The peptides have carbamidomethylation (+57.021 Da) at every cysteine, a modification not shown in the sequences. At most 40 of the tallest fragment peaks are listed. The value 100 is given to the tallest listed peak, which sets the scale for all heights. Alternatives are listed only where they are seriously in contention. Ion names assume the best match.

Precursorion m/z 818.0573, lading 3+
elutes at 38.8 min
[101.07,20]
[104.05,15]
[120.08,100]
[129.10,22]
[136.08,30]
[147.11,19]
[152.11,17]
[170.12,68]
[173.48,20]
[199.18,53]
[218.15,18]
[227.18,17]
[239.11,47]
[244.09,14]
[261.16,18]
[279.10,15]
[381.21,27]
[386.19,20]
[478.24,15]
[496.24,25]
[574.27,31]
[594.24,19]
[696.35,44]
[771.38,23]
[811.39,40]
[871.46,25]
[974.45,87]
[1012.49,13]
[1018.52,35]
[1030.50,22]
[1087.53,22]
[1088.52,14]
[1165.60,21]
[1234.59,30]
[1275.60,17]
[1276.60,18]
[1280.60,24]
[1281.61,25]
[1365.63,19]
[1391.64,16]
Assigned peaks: y1 +K (147.11), y2 +A (218.15), y3 +Y (381.21), y4 +D (496.24), y6 +SL (696.35), y7 +D (811.39), y8 +Y (974.45), y9 +I (1087.53), y11 +GM (1275.60), b2 +TH (239.11), b7 (771.38), b10 +TTG (1030.50), b12 +FG (1234.59), b13 +M (1365.63), y1-H2O (129.10), b10-H2O (1012.49), internal YD (279.10), imm(M) (104.05), imm(F) (120.08), imm(Y) (136.08), y11 13C (1276.60)
Interpretation: THFGGGK[hydroxyisobutyryl]TTGFGMIYDSLDYAK, strong
Modified residues: hydroxyisobutyrylation on K7 | Elemental formula: C111H162N26O35S | Mass error: +3.4 ppm | Protein match: Small ribosomal subunit protein eS24 (Rps24, P62849) | Protein positions: 62-83 | Taxon: Mus musculus | Residues whose order the peaks leave open: T1-H2, F3-K7, T8-G10, S17-L18

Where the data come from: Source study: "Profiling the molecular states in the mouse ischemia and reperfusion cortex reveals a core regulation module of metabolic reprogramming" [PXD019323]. This sample is of Mus musculus origin. The proteins were cleaved with trypsin. Acquisition: HCD on Q Exactive Plus.